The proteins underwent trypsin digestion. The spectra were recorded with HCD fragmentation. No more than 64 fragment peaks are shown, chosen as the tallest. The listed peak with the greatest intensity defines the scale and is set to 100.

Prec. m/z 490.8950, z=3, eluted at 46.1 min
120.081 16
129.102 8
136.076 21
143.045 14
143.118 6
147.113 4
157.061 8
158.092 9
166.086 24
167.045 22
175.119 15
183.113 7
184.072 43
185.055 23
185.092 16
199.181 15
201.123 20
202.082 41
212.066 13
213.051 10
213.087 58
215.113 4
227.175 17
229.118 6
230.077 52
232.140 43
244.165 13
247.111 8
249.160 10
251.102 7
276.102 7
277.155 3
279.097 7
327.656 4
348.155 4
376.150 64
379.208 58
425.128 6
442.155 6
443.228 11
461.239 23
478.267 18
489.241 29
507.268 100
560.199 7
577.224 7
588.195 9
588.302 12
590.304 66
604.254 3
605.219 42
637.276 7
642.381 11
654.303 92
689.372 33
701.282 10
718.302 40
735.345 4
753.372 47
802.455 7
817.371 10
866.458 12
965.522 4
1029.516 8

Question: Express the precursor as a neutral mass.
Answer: Multiplying (m/z − 1.00728) by 3 gives a neutral mass of 1469.663 Da.

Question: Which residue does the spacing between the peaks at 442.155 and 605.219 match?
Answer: Measured gap 163.064 versus residue mass 163.063: a match to tyrosine (Y).

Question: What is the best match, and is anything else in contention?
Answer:
* NDPDYIVM(+15.99)QFGR [high]

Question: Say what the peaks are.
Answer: {"y1": 175.12, "y2": 232.14, "y3": 379.21, "y4": 507.27, "y5": 654.30, "y5++": 327.66, "y6": 753.37, "y7": 866.46, "y8": 1029.52, "b2": 230.08, "b4": 442.16, "b5": 605.22, "b6": 718.30, "b7": 817.37, "y1-NH3": 158.09, "y2-NH3": 215.11, "y5-CH4SO": 590.30, "y5-NH3": 637.28, "y6-CH4SO": 689.37, "y7-CH4SO": 802.46, "y8-CH4SO": 965.52, "b2-H2O": 212.07, "b2-NH3": 213.05, "b4-NH3": 425.13, "b5-NH3": 588.20, "b6-NH3": 701.28, "a2": 202.08, "a5": 577.22, "DP-CO internal": 185.09, "DP internal": 213.09, "VM(+15.99) internal": 247.11, "YI-CO internal": 249.16, "DY-CO internal": 251.10, "M(+15.99)Q internal": 276.10, "YI internal": 277.16, "DY internal": 279.10, "PDY internal": 376.15, "PDYIV internal": 588.30, "imm. F": 120.08, "imm. Y": 136.08}

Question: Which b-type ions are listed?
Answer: b2, b4, b5, b6 and b7.

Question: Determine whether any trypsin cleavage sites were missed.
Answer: Missed sites: 0.

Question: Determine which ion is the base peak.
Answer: m/z 507.268 represents y4, namely the last 4 residues (QFGR), charge 1+.

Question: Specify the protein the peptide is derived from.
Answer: Tubby-related protein 3 (TULP3, O75386), residues 397 to 408; the same sequence is also encoded elsewhere (other genes: 1).